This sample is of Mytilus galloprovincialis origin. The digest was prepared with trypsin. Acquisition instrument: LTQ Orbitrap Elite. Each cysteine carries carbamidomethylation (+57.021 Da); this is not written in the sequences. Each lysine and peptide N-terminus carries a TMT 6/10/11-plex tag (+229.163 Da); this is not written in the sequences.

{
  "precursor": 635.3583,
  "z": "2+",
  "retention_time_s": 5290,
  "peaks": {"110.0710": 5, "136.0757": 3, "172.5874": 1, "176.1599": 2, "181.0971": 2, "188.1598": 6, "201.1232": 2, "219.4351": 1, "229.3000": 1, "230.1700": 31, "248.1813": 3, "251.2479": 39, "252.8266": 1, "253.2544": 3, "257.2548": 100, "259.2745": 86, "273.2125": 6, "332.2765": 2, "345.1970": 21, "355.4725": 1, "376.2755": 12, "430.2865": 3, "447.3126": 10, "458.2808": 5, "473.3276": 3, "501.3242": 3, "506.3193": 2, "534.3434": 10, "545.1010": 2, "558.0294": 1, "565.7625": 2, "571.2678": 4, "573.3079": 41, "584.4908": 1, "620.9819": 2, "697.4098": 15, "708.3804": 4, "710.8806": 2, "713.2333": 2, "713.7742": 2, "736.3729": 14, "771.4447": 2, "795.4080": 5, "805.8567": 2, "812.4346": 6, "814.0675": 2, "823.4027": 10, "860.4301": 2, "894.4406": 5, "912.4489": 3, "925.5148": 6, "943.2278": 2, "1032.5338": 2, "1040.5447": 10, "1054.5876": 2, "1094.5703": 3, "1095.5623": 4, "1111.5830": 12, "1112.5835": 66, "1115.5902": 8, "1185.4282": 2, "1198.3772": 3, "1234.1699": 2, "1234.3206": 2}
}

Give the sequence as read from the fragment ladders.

Given a precursor m/z of 635.3583 and a charge of 2+, the neutral mass equals 1268.702 Da.

With water plus a proton (19.018) as the starting point, the y ladder from the C-terminus reads:
y1 376.2755: +357.2577 = K(+229.16)
y2 447.3126: +71.0371 = A
y3 534.3434: +87.0308 = S
y4 697.4098: +163.0664 = Y
y5 812.4346: +115.0248 = D
y6 925.5148: +113.0802 = L/I
Subtracting the last y ion from MH+: 344.19 = D with the terminal +229.16

b series, read from the N-terminus, starting from a proton (1.007):
b1 345.1970: +344.1897 = D with the terminal +229.16
b2 458.2808: +113.0838 = L/I
b3 573.3079: +115.0271 = D
b4 736.3729: +163.0650 = Y
b5 823.4027: +87.0298 = S
b6 894.4406: +71.0379 = A
Between the last b ion and the whole peptide (MH+ - H2O): 357.26 = K(+229.16)

Answer: the peptide is DLDYSAK, with calculated mass 1268.702 Da. These steps cannot tell L from I.

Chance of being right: 99%
Fragment ions: 136.0757: imm. Y; 230.1700: intact tag; 345.1970: b1+; 376.2755: y1+; 430.2865: a2+; 447.3126: y2+; 458.2808: b2+; 534.3434: y3+; 573.3079: b3+; 697.4098: y4+; 708.3804: a4+; 736.3729: b4+; 795.4080: y5-NH3+; 812.4346: y5+; 823.4027: b5+; 894.4406: b6+; 925.5148: y6+